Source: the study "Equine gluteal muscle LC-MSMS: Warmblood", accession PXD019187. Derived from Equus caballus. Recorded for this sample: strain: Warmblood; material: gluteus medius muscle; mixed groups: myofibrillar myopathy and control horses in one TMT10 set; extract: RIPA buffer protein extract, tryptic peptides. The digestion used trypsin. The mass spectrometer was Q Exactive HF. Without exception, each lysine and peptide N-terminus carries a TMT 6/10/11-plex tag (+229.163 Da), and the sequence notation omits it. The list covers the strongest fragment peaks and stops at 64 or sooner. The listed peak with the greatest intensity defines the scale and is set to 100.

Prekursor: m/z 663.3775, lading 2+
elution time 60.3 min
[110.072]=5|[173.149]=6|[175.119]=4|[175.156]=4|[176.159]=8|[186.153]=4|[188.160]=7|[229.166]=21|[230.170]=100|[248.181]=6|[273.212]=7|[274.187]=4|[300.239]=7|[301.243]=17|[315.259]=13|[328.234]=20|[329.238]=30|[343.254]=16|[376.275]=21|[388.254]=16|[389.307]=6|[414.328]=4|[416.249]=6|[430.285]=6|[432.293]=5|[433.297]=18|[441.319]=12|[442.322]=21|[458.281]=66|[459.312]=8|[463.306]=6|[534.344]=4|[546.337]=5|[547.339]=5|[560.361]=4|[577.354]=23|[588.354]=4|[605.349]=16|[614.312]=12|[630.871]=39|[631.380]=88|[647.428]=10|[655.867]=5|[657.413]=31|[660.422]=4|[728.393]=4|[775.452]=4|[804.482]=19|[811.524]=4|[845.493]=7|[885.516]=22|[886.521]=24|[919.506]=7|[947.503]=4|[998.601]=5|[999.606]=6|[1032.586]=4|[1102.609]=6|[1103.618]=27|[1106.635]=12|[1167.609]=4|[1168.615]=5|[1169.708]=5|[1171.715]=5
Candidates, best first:
#1 LDFPTM(+15.99)K - 99%
PTMs: oxidation on M6; Elemental formula: C55[13C]8H102N10[15N]2O16S; Theoretical neutral mass: 1324.7467 Da; Precursor error: -4.7 ppm; Intensity explained: 47%; Cleavages seen: 4 of 6; Protein: Lactoylglutathione lyase (GLO1, A0A9L0SIU8); Protein positions: 69-75; Neutral mass: 1324.740 Da; Residues the ladder does not order: P4-M6
Fragment annotation:
230.170 whole tag
315.259 a1
343.254 b1
376.275 y1
430.285 a2
458.281 b2
459.312 y2-CH4SO
560.361 y3-CH4SO
577.354 a3
605.349 b3
631.380 precursor-CH4SO++
657.413 y4-CH4SO
804.482 y5-CH4SO
919.506 y6-CH4SO